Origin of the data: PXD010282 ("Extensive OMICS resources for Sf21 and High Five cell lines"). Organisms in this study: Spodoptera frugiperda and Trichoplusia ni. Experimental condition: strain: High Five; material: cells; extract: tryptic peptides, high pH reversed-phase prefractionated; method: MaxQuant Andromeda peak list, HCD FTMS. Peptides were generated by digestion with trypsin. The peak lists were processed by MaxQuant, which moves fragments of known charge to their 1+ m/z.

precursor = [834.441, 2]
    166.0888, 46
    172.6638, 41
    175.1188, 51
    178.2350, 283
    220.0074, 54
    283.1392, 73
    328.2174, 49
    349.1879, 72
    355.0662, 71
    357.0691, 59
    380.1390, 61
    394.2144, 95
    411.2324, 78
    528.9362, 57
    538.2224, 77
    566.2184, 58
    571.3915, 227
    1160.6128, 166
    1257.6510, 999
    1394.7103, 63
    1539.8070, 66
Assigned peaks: 175.1188 (y1), 283.1392 (internal-PGQ), 394.2144 (b4-NH3), 411.2324 (b4), 571.3915 (y5), 1160.6128 (y10), 1257.6510 (y11), 1539.8070 (y14)
Proposed sequence: KPGQPPDFDDGLILR - fairly high
Mods: none; Molecular formula: C75H118N20O23; Matched intensity: 64%; Bonds covered: 5 of 14; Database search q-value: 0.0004; Neutral mass: 1666.867 Da; Order not fixed by the main ion series: P2-Q4, P6-D10, G11-L14